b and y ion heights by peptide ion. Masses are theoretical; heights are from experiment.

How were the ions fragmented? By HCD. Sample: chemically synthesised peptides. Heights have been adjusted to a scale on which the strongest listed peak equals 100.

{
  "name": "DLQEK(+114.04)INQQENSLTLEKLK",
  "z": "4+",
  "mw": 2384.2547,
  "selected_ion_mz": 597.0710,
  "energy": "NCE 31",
  "ions": [[130.102,5,"y3(3+)"],[147.113,45,"y1"],[229.118,62,"b2"],[260.197,26,"y2"],[315.713,7,"y5(2+)"],[357.177,16,"b3"],[366.237,11,"y6(2+)"],[388.292,11,"y3"],[422.779,8,"y7(2+)"],[466.295,20,"y8(2+)"],[486.219,12,"b4"],[517.334,32,"y4"],[523.316,16,"y9(2+)"],[587.838,34,"y10(2+)"],[630.419,27,"y5"],[651.867,46,"y11(2+)"],[709.362,16,"b17(3+)"],[715.896,21,"y12(2+)"],[728.357,26,"b5"],[731.466,100,"y6"],[772.918,51,"y13(2+)"],[829.460,17,"y14(2+)"],[841.441,18,"b6"],[844.550,19,"y7"],[931.582,19,"y8"],[950.529,12,"y15(2+)"],[1045.625,23,"y9"],[1174.668,15,"y10"]]
}

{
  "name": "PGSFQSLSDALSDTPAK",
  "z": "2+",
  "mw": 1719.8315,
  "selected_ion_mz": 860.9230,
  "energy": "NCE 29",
  "ions": [[147.113,14,"y1"],[155.081,18,"b2"],[218.150,6,"y2"],[242.114,37,"b3"],[315.203,94,"y3"],[389.182,24,"b4"],[416.250,67,"y4"],[517.241,48,"b5"],[531.277,11,"y5"],[604.273,19,"b6"],[618.309,41,"y6"],[717.357,21,"b7"],[731.393,17,"y7"],[802.430,39,"y8"],[804.389,9,"b8"],[917.457,33,"y9"],[919.416,25,"b9"],[990.453,14,"b10"],[1004.490,95,"y10"],[1103.537,17,"b11"],[1117.573,45,"y11"],[1190.569,3,"b12"],[1204.606,100,"y12"],[1305.596,27,"b13"],[1332.664,34,"y13"],[1406.643,15,"b14"],[1479.733,12,"y14"],[1566.765,6,"y15"],[1574.733,3,"b16"],[1623.786,8,"y16"]]
}

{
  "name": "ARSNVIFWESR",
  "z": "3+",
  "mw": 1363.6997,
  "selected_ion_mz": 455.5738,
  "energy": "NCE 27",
  "ions": [[175.119,3,"y1"],[262.151,14,"y2"],[264.648,2,"b5(2+)"],[289.140,2,"y4(2+)"],[362.674,7,"y5(2+)"],[391.194,19,"y3"],[429.220,19,"b4"],[528.289,100,"b5"],[577.273,41,"y4"],[641.373,27,"b6"],[724.341,85,"y5"],[788.441,7,"b7"],[837.425,4,"y6"]]
}

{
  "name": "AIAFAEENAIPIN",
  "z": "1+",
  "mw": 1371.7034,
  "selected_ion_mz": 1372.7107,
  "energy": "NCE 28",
  "ions": [[256.166,4,"b3"],[343.198,12,"y3"],[403.234,5,"b4"],[456.282,3,"y4"],[474.271,8,"b5"],[603.314,9,"b6"],[732.356,11,"b7"],[846.399,28,"b8"],[917.436,100,"b9"],[1030.520,15,"b10"],[1127.573,1,"b11"]]
}

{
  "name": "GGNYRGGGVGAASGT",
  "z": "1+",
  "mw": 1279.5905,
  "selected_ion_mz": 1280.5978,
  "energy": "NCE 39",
  "ions": [[115.050,16,"b2"],[120.066,4,"y1"],[229.093,100,"b3"],[392.156,26,"b4"],[548.258,68,"b5"],[605.279,12,"b6"],[662.300,7,"b7"],[719.322,9,"b8"],[818.390,7,"b9"],[889.449,11,"y11"],[1017.486,8,"b12"],[1052.512,12,"y12"],[1161.540,19,"b14"]]
}

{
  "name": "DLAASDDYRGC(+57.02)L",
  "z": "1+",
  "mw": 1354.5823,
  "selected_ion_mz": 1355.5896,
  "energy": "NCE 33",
  "ions": [[229.118,5,"b2"],[292.133,4,"y2"],[300.155,11,"b3"],[349.154,3,"y3"],[371.193,5,"b4"],[458.225,2,"b5"],[505.255,4,"y4"],[668.318,100,"y5"],[688.278,3,"b7"],[783.345,27,"y6"],[851.342,2,"b8"],[1007.443,4,"b9"],[1127.479,2,"y10"],[1240.563,4,"y11"]]
}

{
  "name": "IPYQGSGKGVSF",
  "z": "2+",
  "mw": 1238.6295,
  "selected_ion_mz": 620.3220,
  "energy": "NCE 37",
  "ions": [[166.086,81,"y1"],[211.144,59,"b2"],[253.118,100,"y2"],[374.207,13,"b3"],[409.208,3,"y4"],[433.722,3,"y9(2+)"],[444.732,5,"b9(2+)"],[502.266,14,"b4"],[515.254,11,"y10(2+)"],[537.303,28,"y5"],[537.783,2,"b11(2+)"],[559.287,5,"b5"],[563.780,29,"y11(2+)"],[594.325,27,"y6"],[646.320,4,"b6"],[681.357,20,"y7"],[703.341,9,"b7"],[738.378,93,"y8"],[866.437,27,"y9"],[888.457,13,"b9"],[987.526,6,"b10"],[1029.500,50,"y10"],[1126.553,14,"y11"]]
}

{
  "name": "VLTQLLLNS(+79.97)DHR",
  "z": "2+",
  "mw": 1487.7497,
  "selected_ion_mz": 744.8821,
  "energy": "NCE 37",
  "ions": [[175.119,32,"y1"],[213.160,36,"b2"],[312.178,100,"y2"],[314.207,7,"b3"],[427.205,6,"y3"],[442.266,6,"b4"],[555.350,7,"b5"],[821.330,10,"y6"],[934.414,10,"y7"],[1047.498,6,"y8"]]
}

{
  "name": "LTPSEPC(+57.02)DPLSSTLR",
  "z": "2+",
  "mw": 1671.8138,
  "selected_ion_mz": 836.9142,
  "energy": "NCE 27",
  "ions": [[175.119,1,"y1"],[215.139,4,"b2"],[476.283,2,"y4"],[528.266,4,"b5"],[563.315,3,"y5"],[573.285,18,"y10(2+)"],[637.806,2,"y11(2+)"],[729.848,100,"y13(2+)"],[773.452,23,"y7"],[780.372,5,"y14(2+)"],[888.479,3,"y8"],[1048.509,2,"y9"],[1145.562,51,"y10"],[1274.604,3,"y11"],[1361.637,4,"y12"],[1458.689,6,"y13"]]
}

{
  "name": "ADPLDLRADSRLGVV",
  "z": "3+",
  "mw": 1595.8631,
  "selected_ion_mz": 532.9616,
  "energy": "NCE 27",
  "ions": [[187.071,15,"b2"],[543.325,21,"y10(2+)"],[600.838,25,"y11(2+)"],[630.393,4,"y6"],[657.380,21,"y12(2+)"],[705.907,100,"y13(2+)"],[763.420,4,"y14(2+)"]]
}

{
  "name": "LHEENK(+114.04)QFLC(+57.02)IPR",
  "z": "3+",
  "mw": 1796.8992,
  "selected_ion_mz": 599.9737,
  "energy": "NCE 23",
  "ions": [[175.119,2,"y1"],[251.150,43,"b2"],[272.172,38,"y2"],[273.147,3,"y4(2+)"],[329.689,6,"y5(2+)"],[380.193,10,"b3"],[385.256,15,"y3"],[403.223,11,"y6(2+)"],[433.212,25,"b6(2+)"],[467.252,8,"y7(2+)"],[497.241,50,"b7(2+)"],[509.235,7,"b4"],[545.286,94,"y4"],[570.775,58,"b8(2+)"],[623.278,17,"b5"],[627.317,48,"b9(2+)"],[645.343,6,"y9(2+)"],[658.370,86,"y5"],[707.333,17,"b10(2+)"],[709.864,9,"y10(2+)"],[763.875,15,"b11(2+)"],[774.385,56,"y11(2+)"],[805.439,100,"y6"],[842.915,6,"y12(2+)"],[865.416,10,"b6"],[933.497,21,"y7"],[993.475,8,"b7"],[1140.543,4,"b8"],[1253.627,1,"b9"]]
}

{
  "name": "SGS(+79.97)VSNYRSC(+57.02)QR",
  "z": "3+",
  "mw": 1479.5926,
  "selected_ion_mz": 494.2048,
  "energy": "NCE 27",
  "ions": [[145.061,11,"b2"],[312.059,4,"b3"],[353.674,1,"y5(2+)"],[435.206,5,"y6(2+)"],[492.227,10,"y7(2+)"],[535.743,100,"y8(2+)"],[550.240,2,"y4"],[585.278,27,"y9(2+)"],[668.777,11,"y10(2+)"],[697.288,3,"y11(2+)"]]
}